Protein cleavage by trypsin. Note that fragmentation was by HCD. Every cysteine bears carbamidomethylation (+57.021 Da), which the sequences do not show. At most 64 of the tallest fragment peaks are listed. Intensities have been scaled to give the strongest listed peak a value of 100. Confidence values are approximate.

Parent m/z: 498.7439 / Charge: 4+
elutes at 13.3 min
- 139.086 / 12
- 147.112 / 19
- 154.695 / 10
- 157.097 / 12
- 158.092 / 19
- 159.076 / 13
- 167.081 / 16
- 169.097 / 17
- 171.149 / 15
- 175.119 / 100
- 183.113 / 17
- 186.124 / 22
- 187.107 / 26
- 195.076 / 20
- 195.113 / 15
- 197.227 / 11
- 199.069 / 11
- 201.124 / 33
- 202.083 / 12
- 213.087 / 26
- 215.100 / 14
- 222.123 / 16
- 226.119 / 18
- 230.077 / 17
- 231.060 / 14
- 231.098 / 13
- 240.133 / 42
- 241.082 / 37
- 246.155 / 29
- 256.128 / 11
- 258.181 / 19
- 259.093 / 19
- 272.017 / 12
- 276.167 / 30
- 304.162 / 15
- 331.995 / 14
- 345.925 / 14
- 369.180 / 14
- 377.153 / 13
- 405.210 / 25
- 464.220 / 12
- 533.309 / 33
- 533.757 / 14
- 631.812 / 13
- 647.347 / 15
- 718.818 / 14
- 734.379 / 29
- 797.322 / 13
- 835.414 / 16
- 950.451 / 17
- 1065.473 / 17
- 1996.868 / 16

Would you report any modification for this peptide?
The answer is no.

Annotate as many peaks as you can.
175.119	y1
201.124	a2
533.309	y4
734.379	y6
405.210	y3
158.092	y1-17
950.451	y8
1065.473	y9
304.162	y2
647.347	y5

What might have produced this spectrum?
  VEKEENVVDDTSNKTER: high, 99%